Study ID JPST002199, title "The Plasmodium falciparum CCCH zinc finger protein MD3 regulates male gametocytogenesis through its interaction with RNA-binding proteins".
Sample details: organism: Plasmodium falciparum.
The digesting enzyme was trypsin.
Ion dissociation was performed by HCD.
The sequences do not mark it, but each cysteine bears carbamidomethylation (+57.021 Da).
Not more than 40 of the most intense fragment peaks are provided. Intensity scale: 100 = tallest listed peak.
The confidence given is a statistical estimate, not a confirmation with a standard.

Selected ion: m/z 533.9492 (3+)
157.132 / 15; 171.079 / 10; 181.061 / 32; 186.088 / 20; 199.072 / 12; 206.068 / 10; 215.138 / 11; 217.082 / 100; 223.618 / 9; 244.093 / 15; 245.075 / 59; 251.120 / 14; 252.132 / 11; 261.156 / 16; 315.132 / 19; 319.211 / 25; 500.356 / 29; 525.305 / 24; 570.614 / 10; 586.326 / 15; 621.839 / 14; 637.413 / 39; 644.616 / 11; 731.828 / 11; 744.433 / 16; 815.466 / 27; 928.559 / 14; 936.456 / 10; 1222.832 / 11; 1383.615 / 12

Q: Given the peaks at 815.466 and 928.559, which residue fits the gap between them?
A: The gap amounts to 113.093; the matching residue is leucine or isoleucine (L/I) at residue mass 113.084.

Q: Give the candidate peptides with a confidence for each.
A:
  DELANELANKIQNK	99%

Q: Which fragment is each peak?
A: AN internal 186.09, a2 217.08, NE internal 244.09, b2 245.08, y2 261.16, ANE internal 315.13, y10(2+) 586.33, y11(2+) 621.84, y6 744.43, y7 815.47, y8 928.56

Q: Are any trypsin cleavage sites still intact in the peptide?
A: The missed-cleavage count is 1, with no cut after K10.

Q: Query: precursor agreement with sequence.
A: Theoretical m/z = 533.9494, thus error = -0.4 ppm.